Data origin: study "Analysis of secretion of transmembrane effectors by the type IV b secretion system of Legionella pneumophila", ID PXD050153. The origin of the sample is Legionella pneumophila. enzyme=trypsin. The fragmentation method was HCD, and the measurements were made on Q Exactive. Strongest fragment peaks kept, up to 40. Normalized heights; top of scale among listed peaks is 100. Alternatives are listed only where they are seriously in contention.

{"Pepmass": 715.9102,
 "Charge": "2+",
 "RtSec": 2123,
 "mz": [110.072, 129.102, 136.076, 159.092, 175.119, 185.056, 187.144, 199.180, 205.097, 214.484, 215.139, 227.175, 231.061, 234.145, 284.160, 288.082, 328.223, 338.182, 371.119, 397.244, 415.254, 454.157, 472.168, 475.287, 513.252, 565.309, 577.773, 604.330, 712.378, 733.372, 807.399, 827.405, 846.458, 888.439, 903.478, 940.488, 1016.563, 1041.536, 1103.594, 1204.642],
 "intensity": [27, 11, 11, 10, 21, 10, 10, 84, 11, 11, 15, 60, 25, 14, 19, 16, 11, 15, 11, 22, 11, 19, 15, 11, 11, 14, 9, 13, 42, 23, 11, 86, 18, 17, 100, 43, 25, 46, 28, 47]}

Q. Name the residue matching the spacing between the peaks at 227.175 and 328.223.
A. Here the gap is 101.048, a match for threonine (T) with its residue mass of 101.048.

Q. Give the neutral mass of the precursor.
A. The value is 1429.806 Da, the product of (m/z − 1.00728) and 2.

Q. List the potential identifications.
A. LLTSLGLEEQLSK (0.99)

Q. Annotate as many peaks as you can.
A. {"903.478": "y8", "199.180": "a2", "227.175": "b2", "1204.642": "y11", "1103.594": "y10", "1016.563": "y9", "733.372": "y6", "397.244": "b4-H2O", "846.458": "y7", "215.139": "LT internal", "234.145": "y2", "604.330": "y5", "328.223": "b3", "129.102": "y1-H2O", "415.254": "b4", "475.287": "y4", "187.144": "LT-CO internal"}